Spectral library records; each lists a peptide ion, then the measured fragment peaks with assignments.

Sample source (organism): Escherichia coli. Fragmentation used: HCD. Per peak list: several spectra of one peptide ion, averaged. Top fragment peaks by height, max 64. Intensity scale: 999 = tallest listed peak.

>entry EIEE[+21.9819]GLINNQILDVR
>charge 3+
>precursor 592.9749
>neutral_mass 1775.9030
{120.081, 47};{129.066, 94}
{129.102, 30};{130.086, 21}
{136.076, 41};{141.066, 10}
{142.097, 26};{143.118, 53} <int(GL-CO)>
{147.113, 37};{157.133, 20}
{158.092, 40} <y1-NH3+>;{169.134, 47}
{170.117, 30};{171.112, 31} <int(GL)>
{175.119, 280} <y1+>;{183.113, 21}
{183.149, 42};{197.129, 294}
{199.181, 23};{201.123, 25}
{211.144, 23};{213.086, 16}
{214.155, 15};{215.139, 420} <a2+>
{225.124, 63} <b2-H2O+>;{241.082, 33}
{243.134, 43} <b2+>;{251.150, 13}
{257.161, 51} <y2-NH3+>;{259.092, 32}
{274.188, 999} <y2+>;{298.103, 16}
{300.156, 36};{316.114, 27}
{345.224, 41};{354.168, 30} <b3-H2O+>
{372.187, 47};{389.215, 90} <y3+>
{497.256, 35};{502.302, 105} <y4+>
{540.229, 22};{553.798, 38}
{572.763, 20};{615.384, 79} <y5+>
{638.852, 78};{694.867, 30} <y12-NH3++>
{703.376, 62} <y12++>;{743.444, 25} <y6+>
{758.885, 30} <y13-H2O++>;{759.382, 37} <y13-NH3++>
{767.894, 82} <y13++>;{902.412, 24}
{920.425, 17};{987.489, 64}
{1003.520, 67};{1016.473, 17} <b9-H2O+>
{1132.562, 50};{1189.622, 20}
{1243.593, 21};{1244.577, 18}
{1261.605, 89}
//
Match probability: 0.99

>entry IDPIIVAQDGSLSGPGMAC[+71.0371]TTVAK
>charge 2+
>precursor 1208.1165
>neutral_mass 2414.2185
{101.071, 118} <imm(Q)>;{129.102, 195} <y1-H2O+>
{130.087, 85} <y1-NH3+>;{136.076, 157}
{147.113, 161} <y1+>;{169.134, 100}
{175.119, 356};{183.149, 768} <int(PI-CO)>
{185.092, 108};{185.165, 102} <int(IV-CO)>
{187.071, 63};{197.129, 73}
{211.144, 888} <int(PI)>;{213.160, 118} <int(IV)>
{218.150, 271} <y2+>;{226.119, 115}
{229.118, 239} <b2+>;{280.165, 112}
{298.177, 135} <a3+>;{299.171, 105} <int(VAQ)>
{300.155, 238};{315.203, 94}
{324.228, 839} <int(PII)>;{325.189, 63}
{326.171, 999} <b3+>;{371.191, 99}
{395.305, 90};{400.230, 408}
{411.260, 336} <a4+>;{418.264, 134} <y4+>
{423.297, 390} <int(PIIV)>;{439.255, 939} <b4+>
{450.235, 171};{454.230, 78}
{469.196, 259};{494.333, 150} <int(PIIVA)>
{519.312, 146} <y5+>;{538.322, 372}
{552.340, 749} <b5+>;{585.256, 245}
{609.361, 232};{651.409, 597} <b6+>
{693.361, 243} <y6+>;{722.443, 250} <b7+>
{764.395, 247} <y7+>;{776.401, 63}
{794.333, 349};{859.380, 69}
{896.383, 70};{904.456, 149}
{986.521, 159};{1019.479, 120}
{1049.510, 424} <y10+>;{1106.536, 539} <y11+>
{1193.565, 537} <y12+>;{1205.499, 136}
{1292.529, 267};{1306.631, 81} <y13+>
{1383.612, 241};{1450.708, 241} <y15+>
{1565.716, 126} <y16+>;{1693.758, 65} <y17+>
{1764.795, 162} <y18+>;{1864.876, 72}
//
Match probability: 0.99